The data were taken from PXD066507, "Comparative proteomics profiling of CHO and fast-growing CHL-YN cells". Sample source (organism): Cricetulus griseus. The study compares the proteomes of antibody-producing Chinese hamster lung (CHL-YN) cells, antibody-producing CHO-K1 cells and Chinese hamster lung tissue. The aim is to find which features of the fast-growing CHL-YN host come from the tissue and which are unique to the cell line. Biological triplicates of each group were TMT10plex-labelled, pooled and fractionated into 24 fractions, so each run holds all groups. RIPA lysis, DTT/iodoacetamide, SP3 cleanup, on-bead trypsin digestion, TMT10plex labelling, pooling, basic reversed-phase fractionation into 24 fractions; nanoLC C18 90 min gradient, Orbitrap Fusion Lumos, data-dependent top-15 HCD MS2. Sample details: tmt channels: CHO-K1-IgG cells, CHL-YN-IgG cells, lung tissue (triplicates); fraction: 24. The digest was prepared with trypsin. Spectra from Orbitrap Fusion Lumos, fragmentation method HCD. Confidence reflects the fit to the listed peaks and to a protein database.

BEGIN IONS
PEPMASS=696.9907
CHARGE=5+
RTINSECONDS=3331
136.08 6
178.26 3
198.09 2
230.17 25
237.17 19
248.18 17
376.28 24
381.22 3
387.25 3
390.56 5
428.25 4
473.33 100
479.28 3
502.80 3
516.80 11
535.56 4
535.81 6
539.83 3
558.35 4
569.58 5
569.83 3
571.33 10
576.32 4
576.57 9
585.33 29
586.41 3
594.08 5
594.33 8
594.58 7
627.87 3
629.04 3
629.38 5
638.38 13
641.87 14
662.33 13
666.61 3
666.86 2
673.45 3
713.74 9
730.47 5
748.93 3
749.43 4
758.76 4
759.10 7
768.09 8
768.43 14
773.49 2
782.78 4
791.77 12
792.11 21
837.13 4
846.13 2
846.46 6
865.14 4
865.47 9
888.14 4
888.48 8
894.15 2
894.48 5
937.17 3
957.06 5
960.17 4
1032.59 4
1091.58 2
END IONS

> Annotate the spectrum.
ion	m/z
y1 +K(tmt)	376.28
y2 +P	473.33
y2²⁺	237.17
y3 +L	586.41
y4 +S	673.45
y5 +G	730.47
b3 +(tmt)-K(tmt)GE	773.49
b3²⁺	387.25
b5 +VC(cam)	1032.59
b5²⁺	516.80
b6²⁺ +H	585.33
b6³⁺	390.56
b7²⁺ +L	641.87
b7³⁺	428.25
b10²⁺ +LC(cam)K(tmt)	957.06
b10³⁺	638.38
b12³⁺ +PE	713.74
b13³⁺ +Y	768.09
b14³⁺ +A	791.77
b15³⁺ +Y	846.13
b16³⁺ +G	865.14
b17³⁺ +S	894.15
b6-H2O²⁺	576.32
Imm-Y	136.08
intact tag	230.17
b13³⁺+i	768.43
b14³⁺+i	792.11
b15³⁺+i	846.46
b16³⁺+i	865.47
b17³⁺+i	894.48

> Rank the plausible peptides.
- (tmt)-K(tmt)GEVC(cam)HLLC(cam)K(tmt)PEYAYGSAGSLPK(tmt), probability 0.99

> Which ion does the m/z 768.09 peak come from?
m/z: 768.09 | Ion: b13³⁺ | Description: the first 13 residues (KGEVCHLLCKPEY), charge 3+

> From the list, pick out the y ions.
y1, y2, y3, y4 and y5.

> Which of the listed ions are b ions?
b3, b5, b6, b7, b10, b12, b13, b14, b15, b16 and b17.

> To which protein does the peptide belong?
peptidylprolyl isomerase (H671_1g3255, A0A061II56), residues 99 to 121 (shared; other genes: 1).